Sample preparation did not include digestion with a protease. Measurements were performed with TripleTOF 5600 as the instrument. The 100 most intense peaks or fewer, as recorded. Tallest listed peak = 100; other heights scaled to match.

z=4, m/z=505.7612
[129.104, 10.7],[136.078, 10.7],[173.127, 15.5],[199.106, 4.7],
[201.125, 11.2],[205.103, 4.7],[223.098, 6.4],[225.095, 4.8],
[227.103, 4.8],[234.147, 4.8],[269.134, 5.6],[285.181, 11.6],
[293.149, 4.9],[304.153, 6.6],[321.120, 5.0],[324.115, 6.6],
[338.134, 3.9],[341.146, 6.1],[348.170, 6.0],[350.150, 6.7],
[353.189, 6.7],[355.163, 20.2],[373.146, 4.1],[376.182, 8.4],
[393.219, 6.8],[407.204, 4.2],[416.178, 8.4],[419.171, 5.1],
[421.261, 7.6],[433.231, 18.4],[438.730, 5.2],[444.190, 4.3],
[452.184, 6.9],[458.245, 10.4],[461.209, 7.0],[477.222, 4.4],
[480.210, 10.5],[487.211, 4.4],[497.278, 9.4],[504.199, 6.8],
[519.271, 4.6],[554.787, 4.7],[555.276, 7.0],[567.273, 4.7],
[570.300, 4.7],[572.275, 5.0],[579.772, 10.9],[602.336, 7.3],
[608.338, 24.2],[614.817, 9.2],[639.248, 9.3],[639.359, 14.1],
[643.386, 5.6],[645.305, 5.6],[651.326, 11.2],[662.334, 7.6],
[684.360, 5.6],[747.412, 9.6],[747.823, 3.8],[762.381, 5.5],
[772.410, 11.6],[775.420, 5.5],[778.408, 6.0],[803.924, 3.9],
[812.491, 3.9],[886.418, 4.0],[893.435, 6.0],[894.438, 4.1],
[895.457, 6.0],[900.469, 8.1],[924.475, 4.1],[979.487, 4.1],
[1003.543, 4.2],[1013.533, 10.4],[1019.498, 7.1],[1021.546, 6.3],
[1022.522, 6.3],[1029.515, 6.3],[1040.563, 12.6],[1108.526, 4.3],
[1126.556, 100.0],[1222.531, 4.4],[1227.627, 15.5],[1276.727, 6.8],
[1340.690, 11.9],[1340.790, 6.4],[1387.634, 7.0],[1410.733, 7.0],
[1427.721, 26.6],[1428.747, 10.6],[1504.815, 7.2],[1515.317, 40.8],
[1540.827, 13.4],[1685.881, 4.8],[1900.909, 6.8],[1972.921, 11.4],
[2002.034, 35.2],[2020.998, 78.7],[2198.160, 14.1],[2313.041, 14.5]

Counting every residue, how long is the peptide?
18 residues in total.

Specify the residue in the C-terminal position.
Serine (S).

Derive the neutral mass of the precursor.
2019.016 Da [(m/z − 1.00728) × 4].

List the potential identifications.
AASSYLSLTPEQWKSHKS (almost certain, 99%)

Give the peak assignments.
Imm-Y = 136.08, y2 = 234.15, SSY internal = 338.13, y3-H2O = 353.19, PEQ internal = 355.16, y9^3+ = 376.18, EQW internal = 444.19, y4 = 458.25, b5 = 480.21, y9-H2O^2+ = 554.79, y9-NH3^2+ = 555.28, EQWK internal = 572.28, b7-H2O = 662.33, y13-NH3^2+ = 762.38, y6 = 772.41, b8-H2O = 775.42, y7 = 900.47, y8 = 1029.52, y9-H2O = 1108.53, y9 = 1126.56, y10 = 1227.63, y11 = 1340.69, y12-NH3 = 1410.73, y12 = 1427.72, y12 13C = 1428.75, y13 = 1540.83, y14-H2O = 1685.88